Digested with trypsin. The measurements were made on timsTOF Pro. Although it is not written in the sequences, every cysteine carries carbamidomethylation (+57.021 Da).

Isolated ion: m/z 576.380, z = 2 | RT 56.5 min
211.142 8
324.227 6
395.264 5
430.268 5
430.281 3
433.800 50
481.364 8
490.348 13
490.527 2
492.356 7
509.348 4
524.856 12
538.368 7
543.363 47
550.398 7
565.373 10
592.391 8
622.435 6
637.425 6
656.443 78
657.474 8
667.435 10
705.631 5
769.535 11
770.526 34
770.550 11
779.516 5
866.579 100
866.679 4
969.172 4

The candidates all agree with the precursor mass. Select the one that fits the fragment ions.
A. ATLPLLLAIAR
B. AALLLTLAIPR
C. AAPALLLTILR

It's A: ATLPLLLAIAR.

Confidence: 0.99
Interpreted peaks: 866.579 y8 | 656.443 y6 | 433.800 y8^2+ | 543.363 y5 | 769.535 y7 | 324.227 int(LPL) | 430.281 y4